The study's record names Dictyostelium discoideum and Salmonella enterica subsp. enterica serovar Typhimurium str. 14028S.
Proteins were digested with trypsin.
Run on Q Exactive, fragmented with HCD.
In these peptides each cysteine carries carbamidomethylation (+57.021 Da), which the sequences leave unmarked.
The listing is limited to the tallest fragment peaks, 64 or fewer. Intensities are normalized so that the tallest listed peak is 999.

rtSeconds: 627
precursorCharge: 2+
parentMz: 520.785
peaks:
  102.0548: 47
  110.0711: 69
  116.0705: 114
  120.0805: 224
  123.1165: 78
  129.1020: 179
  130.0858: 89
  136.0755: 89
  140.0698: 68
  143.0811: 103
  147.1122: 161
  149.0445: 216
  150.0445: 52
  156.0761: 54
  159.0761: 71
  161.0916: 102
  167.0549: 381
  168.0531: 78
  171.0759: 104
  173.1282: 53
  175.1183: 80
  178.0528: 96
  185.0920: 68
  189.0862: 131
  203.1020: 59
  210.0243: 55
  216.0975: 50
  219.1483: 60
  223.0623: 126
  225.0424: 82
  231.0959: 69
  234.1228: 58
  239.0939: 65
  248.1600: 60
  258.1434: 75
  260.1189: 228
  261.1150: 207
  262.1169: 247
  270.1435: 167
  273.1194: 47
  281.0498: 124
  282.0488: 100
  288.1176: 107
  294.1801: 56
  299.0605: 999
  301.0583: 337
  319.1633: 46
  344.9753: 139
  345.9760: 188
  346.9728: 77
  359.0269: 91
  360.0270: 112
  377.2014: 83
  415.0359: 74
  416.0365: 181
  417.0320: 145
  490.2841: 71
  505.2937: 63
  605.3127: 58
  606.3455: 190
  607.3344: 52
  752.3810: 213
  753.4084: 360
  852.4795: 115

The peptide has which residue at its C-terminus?
Lysine (K).

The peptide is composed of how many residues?
Its length is 10 residues.

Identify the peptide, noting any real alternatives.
{"STVFTGSLTK": "99%"}

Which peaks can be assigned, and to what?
[(147.1122, "y1"), (248.1600, "y2"), (505.2937, "y5"), (606.3455, "y6"), (753.4084, "y7"), (852.4795, "y8"), (189.0862, "b2"), (129.1020, "y1-H2O"), (130.0858, "y1-NH3"), (171.0759, "b2-H2O"), (270.1435, "b3-H2O"), (161.0916, "a2"), (258.1434, "int. GSL"), (120.0805, "imm(F)")]